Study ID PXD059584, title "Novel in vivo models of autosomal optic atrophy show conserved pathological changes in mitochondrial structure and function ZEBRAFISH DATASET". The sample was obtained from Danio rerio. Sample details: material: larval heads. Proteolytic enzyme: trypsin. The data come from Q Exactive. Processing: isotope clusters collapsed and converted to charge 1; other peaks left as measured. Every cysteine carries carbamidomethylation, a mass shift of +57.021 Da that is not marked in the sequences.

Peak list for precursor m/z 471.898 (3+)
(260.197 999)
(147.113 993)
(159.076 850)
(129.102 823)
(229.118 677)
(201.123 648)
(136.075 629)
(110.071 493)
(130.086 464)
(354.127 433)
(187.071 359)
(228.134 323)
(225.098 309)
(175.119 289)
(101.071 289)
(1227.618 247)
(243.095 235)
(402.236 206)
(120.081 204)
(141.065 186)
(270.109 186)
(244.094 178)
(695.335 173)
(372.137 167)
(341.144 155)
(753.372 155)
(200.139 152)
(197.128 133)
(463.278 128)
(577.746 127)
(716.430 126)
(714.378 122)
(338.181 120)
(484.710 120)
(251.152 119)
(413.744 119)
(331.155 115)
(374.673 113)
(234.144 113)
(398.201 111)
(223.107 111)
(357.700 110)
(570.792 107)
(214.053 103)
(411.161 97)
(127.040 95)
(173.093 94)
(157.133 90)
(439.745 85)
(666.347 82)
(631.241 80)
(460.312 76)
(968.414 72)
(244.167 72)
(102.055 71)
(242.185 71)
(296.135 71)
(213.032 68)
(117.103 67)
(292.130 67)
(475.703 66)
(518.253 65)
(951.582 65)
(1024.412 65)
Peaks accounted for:
101.071,imm(Q)
110.071,imm(H)
129.102,y1-H2O+
130.086,y1-NH3+
136.075,imm(Y)
147.113,y1+
159.076,a2+
187.071,b2+
201.123,internal DI-CO
225.098,internal SH
229.118,internal DI
242.185,y2-H2O+
244.094,internal QD
251.152,internal HL
260.197,y2+
292.130,internal YQ
296.135,internal ASH
331.155,b6++
338.181,internal SHL
374.673,b7++
411.161,b4+
570.792,y9++
577.746,b10++
666.347,y5+
753.372,y6+
1227.618,y10+
Leading candidate: DASHLHSYQDIK [very high]
Mods: none
Monoisotopic mass: 1412.6684 Da
Share of listed intensity explained: 64%
Bond coverage: 7 of 11
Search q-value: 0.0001
Protein: Glycoprotein M6Bb isoform 1 (gpm6bb, A0AB13A7D1)
Position in protein: 250-261
Protein's organism: Danio rerio
Observed mass: 1412.672 Da
Order not shown by the fragments: D1-A2, L5-H6, Y8-D10